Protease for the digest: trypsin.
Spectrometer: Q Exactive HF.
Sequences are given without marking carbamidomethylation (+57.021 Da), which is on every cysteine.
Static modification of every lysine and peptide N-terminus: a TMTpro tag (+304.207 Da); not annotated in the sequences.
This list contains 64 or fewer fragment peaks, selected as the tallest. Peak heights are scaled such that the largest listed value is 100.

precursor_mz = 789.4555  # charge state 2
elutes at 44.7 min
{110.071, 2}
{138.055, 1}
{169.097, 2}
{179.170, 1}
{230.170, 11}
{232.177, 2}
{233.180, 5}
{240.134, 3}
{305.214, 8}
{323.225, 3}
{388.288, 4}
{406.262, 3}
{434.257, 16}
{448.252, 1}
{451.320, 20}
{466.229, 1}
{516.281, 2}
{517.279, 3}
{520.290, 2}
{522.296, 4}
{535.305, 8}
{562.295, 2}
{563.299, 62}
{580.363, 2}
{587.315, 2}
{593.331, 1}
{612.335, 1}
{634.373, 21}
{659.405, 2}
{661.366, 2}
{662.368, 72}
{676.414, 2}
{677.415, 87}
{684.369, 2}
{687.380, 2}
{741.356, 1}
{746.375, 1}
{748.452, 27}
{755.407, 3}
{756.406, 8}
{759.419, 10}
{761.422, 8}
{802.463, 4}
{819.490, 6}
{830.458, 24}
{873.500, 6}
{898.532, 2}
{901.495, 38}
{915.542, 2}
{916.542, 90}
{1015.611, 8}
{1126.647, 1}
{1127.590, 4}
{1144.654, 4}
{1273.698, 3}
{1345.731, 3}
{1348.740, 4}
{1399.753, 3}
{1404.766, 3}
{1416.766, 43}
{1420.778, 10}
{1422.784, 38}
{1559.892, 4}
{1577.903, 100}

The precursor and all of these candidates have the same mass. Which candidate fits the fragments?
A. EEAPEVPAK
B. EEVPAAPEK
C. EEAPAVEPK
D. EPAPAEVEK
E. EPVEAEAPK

Candidate B. The counts of b and y ions that match are 6 for A, 15 for B, 8 for C, 5 for D and 8 for E.

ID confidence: 99%
Peaks accounted for:
p: 1577.903
y6: 916.542
y3: 677.415
b3: 662.368
b2: 563.299
b6: 901.495
y4: 748.452
b5: 830.458
a3: 634.373
y1: 451.320
b1: 434.257
b4: 759.419
intact tag: 305.214
a2: 535.305
y7: 1015.611
y5: 819.490
a6: 873.500
y5-17: 802.463
y8: 1144.654
b8: 1127.590
a1: 406.262
PAA internal: 240.134
y2: 580.363
y6-18: 898.532
PA internal: 169.097
y3-18: 659.405
PAAPE internal: 466.229
y8-18: 1126.647